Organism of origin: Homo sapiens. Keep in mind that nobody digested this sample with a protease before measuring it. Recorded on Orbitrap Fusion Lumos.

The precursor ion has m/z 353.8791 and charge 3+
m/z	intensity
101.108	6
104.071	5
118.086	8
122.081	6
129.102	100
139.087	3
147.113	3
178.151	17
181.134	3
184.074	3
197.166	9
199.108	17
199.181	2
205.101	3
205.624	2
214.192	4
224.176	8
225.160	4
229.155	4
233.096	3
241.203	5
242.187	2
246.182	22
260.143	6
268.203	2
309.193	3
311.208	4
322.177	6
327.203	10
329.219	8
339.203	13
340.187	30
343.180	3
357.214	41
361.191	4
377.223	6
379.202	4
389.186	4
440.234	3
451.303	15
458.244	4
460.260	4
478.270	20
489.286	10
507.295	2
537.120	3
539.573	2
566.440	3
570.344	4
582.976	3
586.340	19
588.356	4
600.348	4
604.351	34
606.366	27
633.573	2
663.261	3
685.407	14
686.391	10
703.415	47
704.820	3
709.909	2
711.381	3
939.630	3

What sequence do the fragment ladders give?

For the precursor at m/z 353.8791 in charge state 3+, the neutral mass is 1058.615 Da.

y series, read from the C-terminus, starting from water plus a proton (19.018):
y1 118.086: +99.068 = V
y2 246.182: +128.096 = K
y3 377.223: +131.041 = M
y4 478.270: +101.047 = T
y5 606.366: +128.096 = K
y6 703.415: +97.049 = P
From the last y ion up to MH+: 356.21 = a gap that this step does not resolve

The b series goes from the N-terminus, and its starting value is a proton (1.007):
b2 242.187: +241.180 = a gap consistent with K + L/I
b3 357.214: +115.027 = D

Result: (241.180 Da)DPKTMKV, incomplete where a mass is shown.

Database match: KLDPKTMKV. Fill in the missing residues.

241.180: KL, 241.179 by calculation
Calculated mass 1058.616 Da; observed 1058.615 Da.

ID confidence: 0.99
Fragment annotation: 101.108 a1; 118.086 y1; 205.101 int(TM-CO); 214.192 a2; 224.176 b2-H2O; 225.160 b2-NH3; 229.155 y2-NH3; 233.096 int(TM); 242.187 b2; 246.182 y2; 260.143 int(MK); 309.193 int(PKT-H2O); 327.203 int(PKT); 329.219 a3; 339.203 b3-H2O; 340.187 b3-NH3; 343.180 int(KTM-H2O); 357.214 b3; 361.191 int(KTM); 377.223 y3; 458.244 int(PKTM); 460.260 y4-H2O; 478.270 y4; 489.286 int(KTMK); 586.340 int(PKTMK); 588.356 y5-H2O; 606.366 y5; 685.407 y6-H2O; 686.391 y6-NH3; 703.415 y6